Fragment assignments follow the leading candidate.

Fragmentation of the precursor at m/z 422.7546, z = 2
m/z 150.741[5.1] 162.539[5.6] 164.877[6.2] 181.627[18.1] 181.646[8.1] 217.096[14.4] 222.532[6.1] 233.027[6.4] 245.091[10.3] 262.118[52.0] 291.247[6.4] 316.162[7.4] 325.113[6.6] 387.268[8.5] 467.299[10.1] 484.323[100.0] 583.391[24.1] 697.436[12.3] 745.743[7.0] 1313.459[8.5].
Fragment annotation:
387.268  y3
484.323  y4
583.391  y5
697.436  y6
262.118  b2
467.299  y4-NH3
245.091  b2-NH3
Candidate peptides:
- FNVPVIR - very strong
PTMs: none
Calculated monoisotopic mass: 843.4967 Da
Error: -2.4 ppm
Share of listed intensity explained: 67%
Backbone bonds with an ion: 4 of 6
Organism: Saccharomyces cerevisiae
Residues whose order the peaks leave open: V5-R7

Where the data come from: Source organism: Saccharomyces cerevisiae. The sample: strain: BY4741; material: isolated vacuoles; genotype: vps35 deletion; time: stationary phase. Protein cleavage by trypsin. How were the spectra acquired? On Orbitrap Eclipse, using HCD.